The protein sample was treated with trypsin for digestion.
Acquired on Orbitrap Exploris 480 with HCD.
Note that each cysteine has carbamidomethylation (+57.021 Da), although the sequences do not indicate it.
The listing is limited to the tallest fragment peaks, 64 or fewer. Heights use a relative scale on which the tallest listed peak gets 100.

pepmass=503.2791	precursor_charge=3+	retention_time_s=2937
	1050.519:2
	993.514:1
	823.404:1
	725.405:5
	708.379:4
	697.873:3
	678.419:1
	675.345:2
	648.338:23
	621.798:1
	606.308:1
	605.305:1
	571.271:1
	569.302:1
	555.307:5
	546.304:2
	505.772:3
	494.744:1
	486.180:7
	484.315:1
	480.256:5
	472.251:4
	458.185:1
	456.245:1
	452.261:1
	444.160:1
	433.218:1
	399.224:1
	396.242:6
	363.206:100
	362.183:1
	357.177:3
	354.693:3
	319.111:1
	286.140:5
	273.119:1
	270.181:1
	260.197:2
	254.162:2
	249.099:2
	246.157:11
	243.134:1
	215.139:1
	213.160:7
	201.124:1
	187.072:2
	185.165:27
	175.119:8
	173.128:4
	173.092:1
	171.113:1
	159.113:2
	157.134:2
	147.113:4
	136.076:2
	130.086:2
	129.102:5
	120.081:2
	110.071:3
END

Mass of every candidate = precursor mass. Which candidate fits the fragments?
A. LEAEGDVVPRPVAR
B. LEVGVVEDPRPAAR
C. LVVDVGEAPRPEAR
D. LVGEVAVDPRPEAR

Answer: D
Count the b and y ions that match: 4 for A, 8 for B, 8 for C and 12 for D.

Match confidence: 0.99
Identified fragments: int(VA) at 171.113 | y1 at 175.119 | a2 at 185.165 | int(GE) at 187.072 | b2 at 213.160 | y2 at 246.157 | int(PR) at 254.162 | b3 at 270.181 | int(VGE) at 286.140 | y6-NH3++ at 354.693 | int(GEVA) at 357.177 | y6++ at 363.206 | b4 at 399.224 | y4 at 472.251 | int(PRPE) at 480.256 | y9++ at 505.772 | y10-H2O++ at 546.304 | y10++ at 555.307 | y12++ at 648.338 | y13++ at 697.873 | y6-NH3 at 708.379 | y6 at 725.405 | y7-NH3 at 823.404 | y9-NH3 at 993.514